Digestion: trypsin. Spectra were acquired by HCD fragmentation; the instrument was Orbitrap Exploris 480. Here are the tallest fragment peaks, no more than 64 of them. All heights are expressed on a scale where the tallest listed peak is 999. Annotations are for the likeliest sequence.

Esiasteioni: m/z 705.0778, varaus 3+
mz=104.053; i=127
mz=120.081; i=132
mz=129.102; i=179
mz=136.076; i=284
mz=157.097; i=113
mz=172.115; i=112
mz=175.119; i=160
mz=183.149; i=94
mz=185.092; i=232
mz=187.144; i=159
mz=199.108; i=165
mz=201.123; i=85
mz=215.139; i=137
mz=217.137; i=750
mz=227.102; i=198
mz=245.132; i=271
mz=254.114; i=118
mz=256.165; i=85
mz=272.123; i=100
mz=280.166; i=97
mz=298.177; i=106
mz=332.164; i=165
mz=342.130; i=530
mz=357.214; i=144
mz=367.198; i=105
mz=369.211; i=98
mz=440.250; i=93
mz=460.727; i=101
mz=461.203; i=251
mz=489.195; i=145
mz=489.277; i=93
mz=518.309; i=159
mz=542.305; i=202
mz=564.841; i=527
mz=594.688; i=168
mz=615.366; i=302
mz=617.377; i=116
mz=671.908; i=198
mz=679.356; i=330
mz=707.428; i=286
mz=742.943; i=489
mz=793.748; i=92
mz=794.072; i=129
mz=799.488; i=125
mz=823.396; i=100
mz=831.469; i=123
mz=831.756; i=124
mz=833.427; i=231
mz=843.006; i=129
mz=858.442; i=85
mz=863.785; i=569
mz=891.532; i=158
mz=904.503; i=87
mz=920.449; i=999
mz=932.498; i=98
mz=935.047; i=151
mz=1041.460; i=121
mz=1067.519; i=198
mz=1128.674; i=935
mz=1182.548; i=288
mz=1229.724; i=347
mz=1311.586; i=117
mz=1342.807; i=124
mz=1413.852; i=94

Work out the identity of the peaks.
- y10, 1128.674
- a2, 217.137
- y10^2+, 564.841
- y14^2+, 742.943
- y11, 1229.724
- y11^2+, 615.366
- y13^2+, 707.428
- b2, 245.132
- int. SP, 185.092
- y12^2+, 671.908
- y17^3+, 594.688
- int. TP, 199.108
- b3, 332.164
- y1, 175.119
- int. LT-CO, 187.144
- y17^2+, 891.532
- y18^2+, 935.047
- int. AALT, 357.214
- int. LT, 215.139
- y16^2+, 843.006
- immonium M, 104.053
- y15^2+, 799.488
- y12, 1342.807
- int. SPS-H2O, 254.114
- y5, 617.377
- int. SP-CO, 157.097
- int. ISP, 298.177
- int. SPS, 272.123
- int. PSIA, 369.211
- int. ISP-H2O, 280.166
- y13, 1413.852
- int. PSIAA, 440.250
- y4, 489.277
- int. IS, 201.123
- int. IAA, 256.165

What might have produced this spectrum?
MISPSIAALTPSLTLKVTNR [firm]